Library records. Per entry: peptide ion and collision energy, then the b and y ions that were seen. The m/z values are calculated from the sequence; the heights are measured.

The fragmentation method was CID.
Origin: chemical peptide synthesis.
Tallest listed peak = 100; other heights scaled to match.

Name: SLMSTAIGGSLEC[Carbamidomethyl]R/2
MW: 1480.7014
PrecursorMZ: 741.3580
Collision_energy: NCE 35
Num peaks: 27
332.164 2 b(3)
335.150 9 y(2)
419.196 2 b(4)
446.221 1 y(8)++
464.192 13 y(3)
481.740 1 y(9)++
520.244 2 b(5)
532.264 1 y(10)++
575.780 2 y(11)++
577.276 11 y(4)
591.281 15 b(6)
641.300 15 y(12)++
664.308 14 y(5)
704.365 24 b(7)
721.330 40 y(6)
761.386 9 b(8)
778.351 100 y(7)
818.408 5 b(9)
891.435 43 y(8)
905.440 5 b(10)
962.472 17 y(9)
1018.524 3 b(11)
1063.520 7 y(10)
1147.566 8 b(12)
1150.552 10 y(11)
1281.593 2 y(12)
1307.597 3 b(13)

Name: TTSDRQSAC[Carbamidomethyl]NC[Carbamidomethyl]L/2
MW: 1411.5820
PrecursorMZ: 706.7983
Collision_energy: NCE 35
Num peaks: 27
203.103 1 b(2)
290.135 1 b(3)
292.133 20 y(2)
345.164 1 b(6)++
405.162 3 b(4)
406.175 18 y(3)
424.199 1 b(8)++
504.214 1 b(9)++
504.721 1 y(8)++
561.236 27 b(10)++
561.263 27 b(5)
562.235 4 y(9)++
566.206 50 y(4)
605.751 27 y(10)++
637.243 22 y(5)
641.251 100 b(11)++
689.321 81 b(6)
724.275 11 y(6)
776.353 33 b(7)
847.390 72 b(8)
852.334 7 y(7)
1007.421 41 b(9)
1008.435 20 y(8)
1121.464 30 b(10)
1123.462 5 y(9)
1210.494 9 y(10)
1281.495 1 b(11)

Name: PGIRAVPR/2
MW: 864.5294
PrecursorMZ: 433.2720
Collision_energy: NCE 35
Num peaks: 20
155.081 13 b(2)
175.119 29 y(1)
221.642 1 y(4)++
248.156 1 b(5)++
268.166 7 b(3)
272.172 26 y(2)
297.690 7 b(6)++
299.693 3 y(5)++
346.216 10 b(7)++
356.235 11 y(6)++
371.240 11 y(3)
384.746 15 y(7)++
424.267 100 b(4)
442.277 50 y(4)
495.304 13 b(5)
594.372 87 b(6)
598.378 2 y(5)
691.425 17 b(7)
711.462 2 y(6)
768.484 1 y(7)

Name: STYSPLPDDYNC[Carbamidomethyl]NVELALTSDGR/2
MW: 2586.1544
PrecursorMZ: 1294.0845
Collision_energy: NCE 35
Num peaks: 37
434.199 5 y(4)
439.182 1 b(4)
535.247 23 y(5)
536.235 2 b(5)
648.331 26 y(6)
649.319 12 b(6)
719.368 27 y(7)
746.372 1 b(7)
806.375 2 y(14)++
832.452 25 y(8)
861.399 2 b(8)
863.889 2 y(15)++
921.402 2 y(16)++
961.495 38 y(9)
969.929 67 y(17)++
976.426 6 b(9)
1026.471 5 y(18)++
1060.563 9 y(10)
1074.997 100 y(19)++
1118.513 60 y(20)++
1139.489 4 b(10)
1174.606 9 y(11)
1200.045 24 y(21)++
1250.568 3 y(22)++
1253.532 9 b(11)
1334.637 14 y(12)
1413.563 2 b(12)
1448.680 20 y(13)
1527.606 3 b(13)
1611.743 16 y(14)
1626.674 14 b(14)
1726.770 14 y(15)
1755.717 9 b(15)
1841.797 3 y(16)
1868.801 11 b(16)
1938.850 76 y(17)
1939.838 46 b(17)

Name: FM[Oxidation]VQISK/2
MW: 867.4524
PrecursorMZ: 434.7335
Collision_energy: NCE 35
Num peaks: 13
147.113 3 y(1)
234.145 14 y(2)
238.147 1 y(4)++
295.111 26 b(2)
347.229 10 y(3)
361.199 3 y(6)++
394.180 12 b(3)
475.287 17 y(4)
522.238 5 b(4)
574.356 100 y(5)
635.322 10 b(5)
721.391 12 y(6)
722.354 7 b(6)